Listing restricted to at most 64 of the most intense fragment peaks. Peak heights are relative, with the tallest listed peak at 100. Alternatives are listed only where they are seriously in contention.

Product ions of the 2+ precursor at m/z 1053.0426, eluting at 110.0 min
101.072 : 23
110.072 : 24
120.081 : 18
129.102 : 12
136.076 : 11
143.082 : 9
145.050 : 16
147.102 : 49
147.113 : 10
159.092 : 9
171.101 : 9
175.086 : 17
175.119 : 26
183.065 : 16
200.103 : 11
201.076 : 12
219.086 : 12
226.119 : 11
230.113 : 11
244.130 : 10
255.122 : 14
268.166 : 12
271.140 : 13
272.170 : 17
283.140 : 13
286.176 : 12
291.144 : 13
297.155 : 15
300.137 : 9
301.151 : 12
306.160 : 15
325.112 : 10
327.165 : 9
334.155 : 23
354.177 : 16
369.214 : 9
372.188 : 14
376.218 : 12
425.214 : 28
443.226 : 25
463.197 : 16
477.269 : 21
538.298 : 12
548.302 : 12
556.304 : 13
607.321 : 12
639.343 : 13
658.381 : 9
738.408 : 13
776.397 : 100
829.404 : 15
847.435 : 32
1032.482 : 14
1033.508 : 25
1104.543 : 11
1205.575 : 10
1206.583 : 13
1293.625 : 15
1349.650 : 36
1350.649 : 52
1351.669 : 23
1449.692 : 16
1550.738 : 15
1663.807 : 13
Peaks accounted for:
* 147.113 = y1 +K
* 376.218 = y4 +GTA
* 477.269 = y5 +T
* 548.302 = y6 +A
* 776.397 = y8 +PM
* 847.435 = y9 +A
* 1033.508 = y10 +W
* 1104.543 = y11 +A
* 1349.650 = y14 +GST
* 143.082 = b2 +AA
* 271.140 = b3 +Q
* 372.188 = b4 +T
* 443.226 = b5 +A
* 556.304 = b6 +L
* 129.102 = y1-H2O
* 354.177 = b4-H2O
* 425.214 = b5-H2O
* 538.298 = b6-H2O
* 639.343 = b7-H2O
* 738.408 = b8-H2O
* 226.119 = VGS-H2O internal
* 230.113 = ATG internal
* 244.130 = VGS internal
* 268.166 = TAL-H2O internal
* 283.140 = AQT-H2O internal
* 286.176 = TAL internal
* 300.137 = APM internal
* 301.151 = AQT internal
* 101.072 = immonium Q
* 159.092 = immonium W
* 1350.649 = y14 isotope
Leading candidate: AAQTALTVGSTAWAPMATGTAK
Confidence: 99%
Runners-up: -
Elemental formula: C91H149N25O30S
Calculated monoisotopic mass: 2104.0623 Da
Cleavages seen: 14 of 21
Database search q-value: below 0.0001
Measured neutral mass: 2104.071 Da

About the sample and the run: The sample analysed here came from Chlamydomonas reinhardtii. Sample conditions: strain: 21gr (CC-1690, mt+); genotype: wild type; material: cilia. The digesting enzyme was trypsin. Fragmentation: HCD; instrument: Q Exactive HF.